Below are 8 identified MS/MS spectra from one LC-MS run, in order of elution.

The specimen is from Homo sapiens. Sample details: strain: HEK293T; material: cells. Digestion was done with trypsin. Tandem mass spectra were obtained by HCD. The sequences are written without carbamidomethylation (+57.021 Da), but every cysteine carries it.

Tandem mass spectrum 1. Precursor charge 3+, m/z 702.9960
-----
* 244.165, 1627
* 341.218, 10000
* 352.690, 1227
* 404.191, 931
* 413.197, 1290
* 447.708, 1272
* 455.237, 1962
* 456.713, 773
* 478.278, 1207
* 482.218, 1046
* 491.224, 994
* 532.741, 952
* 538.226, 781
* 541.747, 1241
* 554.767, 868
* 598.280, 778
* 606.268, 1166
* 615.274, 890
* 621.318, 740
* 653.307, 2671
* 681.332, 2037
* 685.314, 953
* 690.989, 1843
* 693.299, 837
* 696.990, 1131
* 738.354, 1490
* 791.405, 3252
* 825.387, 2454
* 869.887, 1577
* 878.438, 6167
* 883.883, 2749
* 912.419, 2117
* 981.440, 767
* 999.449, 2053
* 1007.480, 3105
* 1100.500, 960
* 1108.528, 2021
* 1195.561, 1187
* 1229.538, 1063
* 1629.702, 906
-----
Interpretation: GRGPSPEGSSSTESSPEHPPK, probability 99%
PTMs: none; Bonds covered: 13 of 20
Explained peaks:
m/z 341.218: y3
m/z 878.438: y8
m/z 791.405: y7
m/z 1007.480: y9
m/z 883.883: b18++
m/z 825.387: b9
m/z 912.419: b10
m/z 999.449: b11
m/z 681.332: b7
m/z 1108.528: y10
m/z 455.237: b5
m/z 244.165: y2
m/z 738.354: b8
m/z 413.197: b9++
m/z 447.708: b10-H2O++
m/z 541.747: b12-H2O++
m/z 352.690: y6++
m/z 478.278: y4
m/z 1195.561: y11
m/z 606.268: b13-H2O++
m/z 696.990: precursor-H2O+++
m/z 1229.538: b13
m/z 491.224: b11-H2O++
m/z 1100.500: b12
m/z 685.314: y13++
m/z 404.191: b9-H2O++
m/z 1629.702: b17
m/z 615.274: b13++
m/z 554.767: y10++
m/z 693.299: b15-H2O++
m/z 598.280: y11++
m/z 456.713: b10++
m/z 981.440: b11-H2O

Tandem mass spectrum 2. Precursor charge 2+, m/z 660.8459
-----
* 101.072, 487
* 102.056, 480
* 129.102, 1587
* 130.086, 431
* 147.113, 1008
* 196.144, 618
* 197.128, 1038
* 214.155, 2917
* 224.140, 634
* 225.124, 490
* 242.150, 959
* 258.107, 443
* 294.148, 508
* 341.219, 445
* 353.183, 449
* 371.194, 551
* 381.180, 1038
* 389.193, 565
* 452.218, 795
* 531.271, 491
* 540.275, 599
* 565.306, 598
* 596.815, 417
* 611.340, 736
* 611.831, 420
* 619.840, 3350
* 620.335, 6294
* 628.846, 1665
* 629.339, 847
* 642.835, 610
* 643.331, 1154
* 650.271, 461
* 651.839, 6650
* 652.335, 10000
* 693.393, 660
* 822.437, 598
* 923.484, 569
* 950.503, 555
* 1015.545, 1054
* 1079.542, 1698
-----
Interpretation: QIEQEKLASM(+15.99)K, probability 99%
PTMs: oxidation on M10; Bonds covered: 10 of 10
Explained peaks:
m/z 652.335: precursor-NH3++
m/z 651.839: precursor-H2O++
m/z 214.155: a2
m/z 1079.542: y9
m/z 628.846: precursor-CH4SO++
m/z 129.102: y1-H2O
m/z 1015.545: y9-CH4SO
m/z 381.180: y3
m/z 147.113: y1
m/z 242.150: b2
m/z 452.218: y4
m/z 693.393: y6
m/z 224.140: b2-H2O
m/z 540.275: y9++
m/z 822.437: y7
m/z 565.306: y5
m/z 923.484: b8-NH3
m/z 950.503: y8
m/z 371.194: b3
m/z 294.148: y2
m/z 531.271: y9-H2O++
m/z 225.124: b2-NH3
m/z 101.072: a1
m/z 102.056: imm. E
m/z 353.183: b3-H2O
m/z 258.107: int EQ
m/z 130.086: y1-NH3
m/z 596.815: y10++

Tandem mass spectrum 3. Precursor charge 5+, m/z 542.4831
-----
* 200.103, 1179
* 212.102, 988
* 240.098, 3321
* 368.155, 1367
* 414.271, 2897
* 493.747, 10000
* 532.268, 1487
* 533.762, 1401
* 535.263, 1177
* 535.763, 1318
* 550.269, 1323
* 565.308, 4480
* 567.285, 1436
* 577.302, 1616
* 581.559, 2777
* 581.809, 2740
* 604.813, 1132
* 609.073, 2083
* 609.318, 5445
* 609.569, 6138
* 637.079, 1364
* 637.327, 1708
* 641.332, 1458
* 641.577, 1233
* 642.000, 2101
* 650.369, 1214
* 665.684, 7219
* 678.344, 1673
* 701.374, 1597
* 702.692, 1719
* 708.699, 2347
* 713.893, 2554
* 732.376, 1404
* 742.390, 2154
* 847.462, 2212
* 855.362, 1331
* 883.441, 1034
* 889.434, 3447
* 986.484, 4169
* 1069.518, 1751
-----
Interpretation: EQQKAEATEPLKSAKPGQEEDGPLK, probability 90%
PTMs: none; Bonds covered: 10 of 24
Explained peaks:
m/z 665.684: y19+++
m/z 565.308: y16+++
m/z 240.098: b2-H2O
m/z 414.271: y4
m/z 708.699: y20+++
m/z 847.462: y16++
m/z 742.390: y14++
m/z 642.000: y18+++
m/z 1069.518: y10
m/z 678.344: y13++
m/z 641.332: b18+++
m/z 567.285: b5-H2O
m/z 732.376: y21+++
m/z 368.155: b3-H2O
m/z 535.763: y10++ isotope
m/z 535.263: y10++

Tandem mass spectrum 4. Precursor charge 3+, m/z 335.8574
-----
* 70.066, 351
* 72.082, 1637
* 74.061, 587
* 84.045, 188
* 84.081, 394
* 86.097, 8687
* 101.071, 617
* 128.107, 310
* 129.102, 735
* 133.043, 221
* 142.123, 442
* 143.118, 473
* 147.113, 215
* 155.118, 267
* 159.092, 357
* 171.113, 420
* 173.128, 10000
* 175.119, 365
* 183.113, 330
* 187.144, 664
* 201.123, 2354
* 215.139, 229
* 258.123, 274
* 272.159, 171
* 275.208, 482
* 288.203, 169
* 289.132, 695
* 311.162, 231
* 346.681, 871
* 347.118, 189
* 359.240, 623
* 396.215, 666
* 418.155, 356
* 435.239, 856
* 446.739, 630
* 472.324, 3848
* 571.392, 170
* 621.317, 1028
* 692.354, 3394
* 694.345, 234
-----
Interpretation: ITVAWCKK, probability 99%
PTMs: only the fixed ones; Bonds covered: 7 of 7
Explained peaks:
m/z 173.128: int TV-CO
m/z 86.097: imm. L/I
m/z 692.354: y5
m/z 201.123: int TV
m/z 72.082: imm. V
m/z 621.317: y4
m/z 346.681: y5++
m/z 435.239: y3
m/z 129.102: y1-H2O
m/z 289.132: int CK
m/z 396.215: y6++
m/z 187.144: a2
m/z 446.739: y7++
m/z 74.061: y1++
m/z 275.208: y2
m/z 143.118: int VA-CO
m/z 171.113: int VA
m/z 84.081: imm. K-NH3
m/z 159.092: imm. W
m/z 418.155: int AWC
m/z 183.113: int TV-H2O
m/z 258.123: int AW
m/z 311.162: y4++
m/z 215.139: b2
m/z 133.043: imm. C(cam)
m/z 147.113: y1
m/z 347.118: int WC
m/z 272.159: int TVA

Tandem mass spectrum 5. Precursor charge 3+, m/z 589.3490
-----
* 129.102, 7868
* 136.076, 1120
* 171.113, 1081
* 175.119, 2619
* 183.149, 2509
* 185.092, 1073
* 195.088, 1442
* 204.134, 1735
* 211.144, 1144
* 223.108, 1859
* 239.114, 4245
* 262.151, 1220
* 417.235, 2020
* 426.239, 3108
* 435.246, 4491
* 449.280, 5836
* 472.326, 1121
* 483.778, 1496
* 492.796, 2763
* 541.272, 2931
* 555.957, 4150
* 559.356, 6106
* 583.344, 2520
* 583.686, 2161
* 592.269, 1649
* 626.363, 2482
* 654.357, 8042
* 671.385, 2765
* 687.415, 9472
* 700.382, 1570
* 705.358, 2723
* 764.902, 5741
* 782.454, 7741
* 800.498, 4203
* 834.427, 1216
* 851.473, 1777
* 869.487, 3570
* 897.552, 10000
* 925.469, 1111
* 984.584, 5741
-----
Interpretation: ERSPALKSPLQSVVVR, probability 99%
PTMs: none; Bonds covered: 9 of 15
Explained peaks:
m/z 897.552: y8
m/z 687.415: y6
m/z 654.357: b6
m/z 782.454: b7
m/z 559.356: y5
m/z 449.280: y8++
m/z 984.584: y9
m/z 435.246: b8++
m/z 800.498: y7
m/z 869.487: b8
m/z 426.239: b8-H2O++
m/z 541.272: b5
m/z 492.796: y9++
m/z 175.119: y1
m/z 583.344: precursor-H2O+++
m/z 183.149: int PL-CO
m/z 626.363: a6
m/z 851.473: b8-H2O
m/z 483.778: b9++
m/z 211.144: int PL
m/z 472.326: y4
m/z 185.092: int SP

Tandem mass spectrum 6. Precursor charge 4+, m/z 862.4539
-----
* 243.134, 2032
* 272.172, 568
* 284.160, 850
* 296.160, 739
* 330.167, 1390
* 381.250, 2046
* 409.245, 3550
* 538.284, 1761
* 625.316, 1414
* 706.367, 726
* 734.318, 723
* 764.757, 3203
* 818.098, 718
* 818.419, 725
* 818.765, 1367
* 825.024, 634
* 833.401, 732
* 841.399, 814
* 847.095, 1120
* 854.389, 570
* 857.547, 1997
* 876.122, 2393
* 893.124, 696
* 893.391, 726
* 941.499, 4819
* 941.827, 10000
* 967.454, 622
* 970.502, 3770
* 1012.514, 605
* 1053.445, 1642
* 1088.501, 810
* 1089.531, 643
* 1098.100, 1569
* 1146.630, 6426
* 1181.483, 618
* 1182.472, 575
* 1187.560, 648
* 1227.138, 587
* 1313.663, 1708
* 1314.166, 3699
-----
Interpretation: (-17.03)-QAILESPVSSCPPELANHPDAQHKPGTILTKK, probability 90%
PTMs: cyclisation to pyroglutamate on the N-terminus; Bonds covered: 10 of 31
Explained peaks:
m/z 941.827: y26+++ isotope
m/z 1146.630: y21++
m/z 941.499: y26+++
m/z 970.502: y27+++
m/z 1314.166: y24++ isotope
m/z 409.245: b4
m/z 764.757: y21+++
m/z 876.122: y24+++
m/z 381.250: a4
m/z 243.134: int LE
m/z 857.547: y8
m/z 538.284: b5
m/z 1313.663: y24++
m/z 1098.100: y20++
m/z 625.316: b6
m/z 330.167: int LES
m/z 847.095: y23+++
m/z 284.160: int SPV
m/z 296.160: b3
m/z 818.098: y22+++

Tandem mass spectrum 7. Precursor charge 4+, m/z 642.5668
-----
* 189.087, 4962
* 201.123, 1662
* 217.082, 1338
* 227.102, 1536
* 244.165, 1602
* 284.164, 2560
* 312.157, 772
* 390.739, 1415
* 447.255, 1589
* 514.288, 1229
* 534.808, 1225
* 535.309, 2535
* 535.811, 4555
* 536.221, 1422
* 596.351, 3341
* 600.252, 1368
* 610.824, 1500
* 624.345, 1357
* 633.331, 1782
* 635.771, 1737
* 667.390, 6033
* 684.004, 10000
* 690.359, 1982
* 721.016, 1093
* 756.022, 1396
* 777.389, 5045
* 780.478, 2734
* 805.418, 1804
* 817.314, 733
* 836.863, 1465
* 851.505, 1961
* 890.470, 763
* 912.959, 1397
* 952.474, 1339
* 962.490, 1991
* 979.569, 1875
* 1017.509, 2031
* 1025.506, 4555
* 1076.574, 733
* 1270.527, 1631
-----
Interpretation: TSLSEPEAAEHSFSN(+0.98)GAALAAQIHK, probability 90%
PTMs: deamidation on N15; Bonds covered: 8 of 24
Explained peaks:
m/z 684.004: y20+++
m/z 667.390: y6
m/z 189.087: b2
m/z 1025.506: y20++
m/z 596.351: y5
m/z 780.478: y7
m/z 284.164: b3-H2O
m/z 851.505: y8
m/z 979.569: y10
m/z 201.123: int SL
m/z 227.102: int EP
m/z 390.739: y7++
m/z 756.022: y22+++
m/z 217.082: int SE

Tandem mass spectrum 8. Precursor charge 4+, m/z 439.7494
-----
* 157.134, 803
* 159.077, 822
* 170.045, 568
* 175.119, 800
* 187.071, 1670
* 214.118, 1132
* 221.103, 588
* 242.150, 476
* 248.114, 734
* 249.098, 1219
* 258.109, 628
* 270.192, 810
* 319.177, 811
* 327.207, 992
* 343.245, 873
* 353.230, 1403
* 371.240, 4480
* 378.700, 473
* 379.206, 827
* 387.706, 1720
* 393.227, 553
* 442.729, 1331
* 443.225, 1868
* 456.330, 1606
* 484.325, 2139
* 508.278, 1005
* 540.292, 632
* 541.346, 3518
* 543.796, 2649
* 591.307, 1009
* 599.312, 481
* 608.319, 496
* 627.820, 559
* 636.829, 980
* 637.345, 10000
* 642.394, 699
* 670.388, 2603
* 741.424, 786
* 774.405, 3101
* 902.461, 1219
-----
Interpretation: RLTLGEALQHPFFAR, probability 99%
PTMs: none; Bonds covered: 12 of 14
Explained peaks:
m/z 637.345: y5
m/z 371.240: b3
m/z 541.346: b5
m/z 774.405: y6
m/z 543.796: y9++
m/z 670.388: b6
m/z 484.325: b4
m/z 443.225: y7-NH3++
m/z 387.706: y6++
m/z 187.071: int GE
m/z 456.330: a4
m/z 353.230: b3-H2O
m/z 902.461: y7
m/z 508.278: y8++
m/z 636.829: y11++
m/z 343.245: a3
m/z 379.206: int LQH
m/z 159.077: int GE-CO
m/z 319.177: y5++
m/z 270.192: b2
m/z 175.119: y1
m/z 741.424: b7
m/z 642.394: a6
m/z 540.292: y4
m/z 258.109: int GEA
m/z 627.820: y11-H2O++
m/z 393.227: y3
m/z 608.319: y10++
m/z 599.312: y10-H2O++
m/z 242.150: int LQ